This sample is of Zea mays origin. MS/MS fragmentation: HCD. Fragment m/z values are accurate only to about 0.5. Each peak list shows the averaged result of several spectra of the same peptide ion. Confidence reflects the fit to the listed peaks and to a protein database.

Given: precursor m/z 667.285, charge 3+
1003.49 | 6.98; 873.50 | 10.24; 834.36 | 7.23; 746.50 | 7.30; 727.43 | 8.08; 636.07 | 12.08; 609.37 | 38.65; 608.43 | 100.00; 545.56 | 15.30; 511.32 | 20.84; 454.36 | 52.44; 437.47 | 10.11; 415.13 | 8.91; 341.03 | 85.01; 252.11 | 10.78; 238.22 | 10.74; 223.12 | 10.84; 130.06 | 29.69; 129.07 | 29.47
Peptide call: QQS(ph)DDNTEEQHPGPPLK (70%) / QQSDDNT(ph)EEQHPGPPLK (20%)
Too few site-determining ions to place the modification firmly.
Annotated peaks (best match):
1003.49 | 6.98 (unknown); 873.50 | 10.24 (y(8)); 834.36 | 7.23 (unknown); 746.50 | 7.30 (unknown); 727.43 | 8.08 (y(7)-18); 636.07 | 12.08 (b(5)-18); 609.37 | 38.65 (y(6) isotope); 608.43 | 100.00 (y(6)); 545.56 | 15.30 (unknown); 511.32 | 20.84 (y(5)); 454.36 | 52.44 (y(4)); 437.47 | 10.11 (y(8)^2); 415.13 | 8.91 (unknown); 341.03 | 85.01 (unknown); 252.11 | 10.78 (unknown); 238.22 | 10.74 (unknown); 223.12 | 10.84 (unknown); 130.06 | 29.69 (y(1)-17); 129.07 | 29.47 (y(1)-18 or b(2)^2)